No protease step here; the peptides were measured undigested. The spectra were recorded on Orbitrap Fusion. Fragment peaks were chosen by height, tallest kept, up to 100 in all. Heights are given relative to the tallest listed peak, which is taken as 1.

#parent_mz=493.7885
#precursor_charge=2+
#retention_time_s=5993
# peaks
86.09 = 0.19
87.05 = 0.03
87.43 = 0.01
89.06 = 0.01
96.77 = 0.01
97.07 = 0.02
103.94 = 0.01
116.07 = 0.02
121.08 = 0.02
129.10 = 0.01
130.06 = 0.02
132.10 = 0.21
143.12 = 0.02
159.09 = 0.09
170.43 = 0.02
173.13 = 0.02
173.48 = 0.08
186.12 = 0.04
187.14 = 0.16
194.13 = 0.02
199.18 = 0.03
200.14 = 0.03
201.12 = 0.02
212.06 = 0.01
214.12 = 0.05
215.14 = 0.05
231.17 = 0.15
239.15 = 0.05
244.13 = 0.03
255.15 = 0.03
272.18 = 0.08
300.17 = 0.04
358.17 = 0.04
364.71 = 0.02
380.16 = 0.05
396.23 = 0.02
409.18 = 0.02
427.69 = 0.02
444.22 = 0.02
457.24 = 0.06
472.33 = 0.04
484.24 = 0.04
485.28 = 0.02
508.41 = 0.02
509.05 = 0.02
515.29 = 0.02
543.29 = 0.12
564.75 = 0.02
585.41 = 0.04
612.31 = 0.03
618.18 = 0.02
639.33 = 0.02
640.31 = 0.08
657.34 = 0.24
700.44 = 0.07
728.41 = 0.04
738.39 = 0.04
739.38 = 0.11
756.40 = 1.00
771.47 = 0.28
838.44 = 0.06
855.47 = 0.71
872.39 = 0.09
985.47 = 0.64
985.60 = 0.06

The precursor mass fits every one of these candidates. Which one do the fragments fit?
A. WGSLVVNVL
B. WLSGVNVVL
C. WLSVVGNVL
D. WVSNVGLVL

B, that is, WLSGVNVVL. b and y ions matched to peaks: 6 for A, 8 for B, 5 for C and 4 for D.

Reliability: high
Labelled peaks:
- 87.05: imm(N)
- 132.10: y1+
- 159.09: imm(W)
- 173.13: internal-LS-CO
- 186.12: internal-VN-CO
- 201.12: internal-LS
- 214.12: internal-VN
- 231.17: y2+
- 244.13: internal-SGV
- 272.18: a2+
- 300.17: b2+
- 358.17: internal-SGVN
- 444.22: b4+
- 515.29: a5+
- 543.29: b5+
- 639.33: b6-H2O+
- 640.31: b6-NH3+
- 657.34: b6+
- 728.41: a7+
- 738.39: b7-H2O+
- 739.38: b7-NH3+
- 756.40: b7+
- 838.44: b8-NH3+
- 855.47: b8+